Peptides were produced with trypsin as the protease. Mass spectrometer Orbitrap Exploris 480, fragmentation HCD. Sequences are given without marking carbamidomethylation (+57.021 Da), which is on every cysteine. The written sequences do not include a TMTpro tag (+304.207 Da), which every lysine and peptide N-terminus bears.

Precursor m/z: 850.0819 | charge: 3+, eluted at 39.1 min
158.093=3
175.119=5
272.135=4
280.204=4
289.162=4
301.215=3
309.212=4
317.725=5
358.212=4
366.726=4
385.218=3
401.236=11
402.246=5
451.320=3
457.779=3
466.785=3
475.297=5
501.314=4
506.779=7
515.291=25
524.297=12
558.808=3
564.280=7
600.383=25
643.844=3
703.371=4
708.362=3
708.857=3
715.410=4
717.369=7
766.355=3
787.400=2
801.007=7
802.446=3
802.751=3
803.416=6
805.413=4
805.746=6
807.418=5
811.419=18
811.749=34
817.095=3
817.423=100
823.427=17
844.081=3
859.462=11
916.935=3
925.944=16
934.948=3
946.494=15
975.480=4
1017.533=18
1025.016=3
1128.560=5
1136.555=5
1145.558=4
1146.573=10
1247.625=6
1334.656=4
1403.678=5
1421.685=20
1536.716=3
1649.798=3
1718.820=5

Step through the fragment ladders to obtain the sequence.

With a charge of 3+, the precursor at m/z 850.0819 amounts to 2547.224 Da as a neutral molecule.

y ions read from the C-terminal end; the starting point is water plus a proton (19.018):
y1 175.119: +156.101 = R
y(n) 289.162: +114.043 = a mass that would fit N, or G + G
y(n) 402.246: +113.084 = L/I
y(n) 501.314: +99.068 = V
y(n) 600.383: +99.069 = V
y(n) 715.410: +115.027 = D
y(n) 802.446: +87.036 = S
y(n) 859.462: +57.016 = G
y(n) 946.494: +87.032 = S
y(n) 1017.533: +71.039 = A
y(n) 1146.573: +129.040 = E
y(n) 1247.625: +101.052 = T
y(n) 1334.656: +87.031 = S
y(n) 1421.685: +87.029 = S
y(n) 1536.716: +115.031 = D
y(n) 1649.798: +113.082 = L/I
From: last y ion; to: whole peptide (MH+); difference: 898.43 = a gap, left open

Together the steps give [898.43]LDSSTEASGSDVVL[114.043]R, with each open stretch written as its mass. Any L could be I.

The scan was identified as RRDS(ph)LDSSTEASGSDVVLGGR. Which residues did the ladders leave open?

(tmtpro)-RRDS(ph) weighs 898.435, for the gap of 898.43.
GG weighs 114.043, for the gap of 114.043.
Its calculated mass is 2547.225 Da, and the precursor gives 2547.224.

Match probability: 0.99
Ions assigned: 817.423 [p-H3PO4+++] | 515.291 [b6-H3PO4++] | 600.383 [y6+] | 1421.685 [y15+] | 1017.533 [y11+] | 925.944 [b15-H3PO4++] | 946.494 [y10+] | 401.236 [b4-H3PO4++] | 859.462 [y9+] | 1146.573 [y12+] | 717.369 [b10-H3PO4++] | 564.280 [b6++] | 1247.625 [y13+] | 1128.560 [y12-H2O+] | 1718.820 [y18-H3PO4+] | 175.119 [y1+] | 1403.678 [y15-H2O+] | 402.246 [y4+] | 1334.656 [y14+] | 272.135 [y3-NH3+] | 501.314 [y5+] | 366.726 [b3++] | 309.212 [b2++] | 289.162 [y3+] | 715.410 [y7+] | 975.480 [b16-H3PO4++] | 358.212 [y7++] | 457.779 [b5-H3PO4++] | 1025.016 [b17-H3PO4++] | 385.218 [y4-NH3+] | 802.446 [y8+] | 558.808 [b7-H3PO4++] | 844.081 [p-H2O+++] | 1536.716 [y16+] | 766.355 [b10++] | 1649.798 [y17+] | 158.093 [y1-NH3+]